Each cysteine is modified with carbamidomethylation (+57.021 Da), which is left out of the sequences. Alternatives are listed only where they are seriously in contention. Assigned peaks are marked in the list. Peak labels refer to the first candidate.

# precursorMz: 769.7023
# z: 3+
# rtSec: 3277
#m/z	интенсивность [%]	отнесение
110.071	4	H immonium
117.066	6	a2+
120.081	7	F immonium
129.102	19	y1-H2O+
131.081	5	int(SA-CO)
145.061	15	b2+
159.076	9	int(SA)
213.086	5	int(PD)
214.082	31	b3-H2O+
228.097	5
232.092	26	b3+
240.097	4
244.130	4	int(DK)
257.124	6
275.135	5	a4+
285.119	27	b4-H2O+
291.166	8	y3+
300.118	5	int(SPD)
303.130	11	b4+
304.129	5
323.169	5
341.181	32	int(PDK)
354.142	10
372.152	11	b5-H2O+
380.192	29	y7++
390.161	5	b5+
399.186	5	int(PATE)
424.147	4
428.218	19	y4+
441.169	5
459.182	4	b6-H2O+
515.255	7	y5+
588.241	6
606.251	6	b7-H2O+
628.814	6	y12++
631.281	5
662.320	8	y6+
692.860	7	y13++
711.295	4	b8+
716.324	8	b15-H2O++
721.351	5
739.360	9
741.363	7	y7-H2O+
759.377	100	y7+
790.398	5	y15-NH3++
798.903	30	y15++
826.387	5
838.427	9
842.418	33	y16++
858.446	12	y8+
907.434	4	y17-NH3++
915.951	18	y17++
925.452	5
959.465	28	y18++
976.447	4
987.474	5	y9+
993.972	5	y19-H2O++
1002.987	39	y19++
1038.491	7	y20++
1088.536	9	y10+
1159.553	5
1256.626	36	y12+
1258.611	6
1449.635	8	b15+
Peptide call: SGSASSFSPDKPATEVPFSHGSK
Confidence in the match: near certain
Other possibilities: none found
Modifications: none
Monoisotopic mass: 2306.0815 Da
Precursor error: +1.5 ppm
Intensity explained: 87%
Organism: Marchantia polymorpha

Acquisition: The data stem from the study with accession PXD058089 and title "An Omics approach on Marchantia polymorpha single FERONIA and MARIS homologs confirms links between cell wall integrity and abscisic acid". The sample was obtained from Marchantia polymorpha. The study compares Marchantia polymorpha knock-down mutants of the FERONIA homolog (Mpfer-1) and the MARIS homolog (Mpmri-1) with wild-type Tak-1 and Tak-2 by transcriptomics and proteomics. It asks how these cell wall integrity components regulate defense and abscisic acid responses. Sample details: run type: fraction series; material: thallus with rhizoids; pooled conditions: Tak-1, Tak-2, Mpfer-1, Mpmri-1; extract: strong cation exchange fractionation; fraction: SCX fraction 8. Enzyme used for proteolysis: trypsin. Measured on Q Exactive Plus (HCD).